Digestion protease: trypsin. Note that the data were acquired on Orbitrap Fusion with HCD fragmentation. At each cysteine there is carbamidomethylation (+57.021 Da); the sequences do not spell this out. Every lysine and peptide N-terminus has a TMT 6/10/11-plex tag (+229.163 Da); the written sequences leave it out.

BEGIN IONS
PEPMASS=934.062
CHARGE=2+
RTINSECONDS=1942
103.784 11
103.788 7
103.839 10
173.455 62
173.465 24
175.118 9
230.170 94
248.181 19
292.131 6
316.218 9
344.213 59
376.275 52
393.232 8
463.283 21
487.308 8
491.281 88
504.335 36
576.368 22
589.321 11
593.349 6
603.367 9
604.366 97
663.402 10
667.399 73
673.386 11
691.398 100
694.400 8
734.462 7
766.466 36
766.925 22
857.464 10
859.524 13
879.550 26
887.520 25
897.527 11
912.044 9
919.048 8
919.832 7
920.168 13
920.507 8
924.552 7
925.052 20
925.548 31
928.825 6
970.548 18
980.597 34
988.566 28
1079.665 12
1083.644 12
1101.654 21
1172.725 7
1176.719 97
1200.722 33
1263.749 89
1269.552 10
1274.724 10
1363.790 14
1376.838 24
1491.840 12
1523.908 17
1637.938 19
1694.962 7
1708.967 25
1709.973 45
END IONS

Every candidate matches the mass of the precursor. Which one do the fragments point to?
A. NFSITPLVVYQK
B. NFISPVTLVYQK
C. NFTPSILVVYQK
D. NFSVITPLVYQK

B = NFISPVTLVYQK. Per candidate, the matched b and y ions number 14 for A, 21 for B, 12 for C and 14 for D.

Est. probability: 0.99
Fragment ions: 230.170 (whole tag), 292.131 (internal YQ), 316.218 (a1), 344.213 (b1), 376.275 (y1), 463.283 (a2), 487.308 (y2-NH3), 491.281 (b2), 504.335 (y2), 576.368 (a3), 604.366 (b3), 663.402 (a4), 667.399 (y3), 673.386 (b4-H2O), 691.398 (b4), 766.466 (y4), 859.524 (a6), 879.550 (y5), 887.520 (b6), 925.052 (precursor-H2O²⁺), 925.548 (precursor-NH3²⁺), 970.548 (b7-H2O), 980.597 (y6), 988.566 (b7), 1079.665 (y7), 1083.644 (b8-H2O), 1101.654 (b8), 1172.725 (a9), 1176.719 (y8), 1200.722 (b9), 1263.749 (y9), 1363.790 (b10), 1376.838 (y10), 1491.840 (b11), 1523.908 (y11)